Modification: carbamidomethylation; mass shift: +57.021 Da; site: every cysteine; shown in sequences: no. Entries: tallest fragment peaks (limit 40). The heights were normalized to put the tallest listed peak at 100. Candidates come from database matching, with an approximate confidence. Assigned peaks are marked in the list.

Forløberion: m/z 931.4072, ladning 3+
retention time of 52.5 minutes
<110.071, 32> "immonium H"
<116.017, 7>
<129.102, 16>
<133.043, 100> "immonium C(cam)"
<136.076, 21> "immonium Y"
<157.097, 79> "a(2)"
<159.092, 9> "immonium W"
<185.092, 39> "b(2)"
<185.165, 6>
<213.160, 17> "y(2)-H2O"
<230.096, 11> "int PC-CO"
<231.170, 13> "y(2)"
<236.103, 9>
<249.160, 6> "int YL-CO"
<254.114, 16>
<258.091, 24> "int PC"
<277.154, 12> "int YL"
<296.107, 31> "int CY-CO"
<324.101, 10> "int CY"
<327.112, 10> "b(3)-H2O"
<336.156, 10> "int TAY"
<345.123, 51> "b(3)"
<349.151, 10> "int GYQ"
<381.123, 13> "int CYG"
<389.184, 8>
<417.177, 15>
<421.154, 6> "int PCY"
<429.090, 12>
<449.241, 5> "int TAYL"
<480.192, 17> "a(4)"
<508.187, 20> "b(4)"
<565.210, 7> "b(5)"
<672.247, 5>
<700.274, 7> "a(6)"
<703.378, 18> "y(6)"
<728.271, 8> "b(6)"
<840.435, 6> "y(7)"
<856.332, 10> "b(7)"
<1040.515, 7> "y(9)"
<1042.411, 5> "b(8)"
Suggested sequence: SPCYGYQWVSEEHEEAHHTAYLV (99%)
Modifications: only the fixed ones; Molecular formula: C125H170N32O40S; Theoretical neutral mass: 2791.1973 Da; Mass error: +0.9 ppm; Matched intensity: 87%; Bonds covered: 11 of 22; Protein match: Alpha-2-macroglobulin (A2M, P01023); Protein's organism: Homo sapiens; Precursor neutral mass: 2791.200 Da; Residues whose order the peaks leave open: S1-P2, V9-E14, E15-A16, H18-Y21, L22-V23

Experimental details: The sample was taken from Homo sapiens. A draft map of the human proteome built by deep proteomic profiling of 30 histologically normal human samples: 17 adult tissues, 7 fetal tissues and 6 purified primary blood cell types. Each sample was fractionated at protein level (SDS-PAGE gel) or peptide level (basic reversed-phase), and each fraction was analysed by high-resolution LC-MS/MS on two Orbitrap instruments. Conditions of this sample: clinical group: histologically normal; time: adult; material: monocytes; extract: SDS-PAGE gel protein fractionation; method: gel fractionation, LTQ Orbitrap Velos; fraction: 18. Precursors were fragmented using HCD.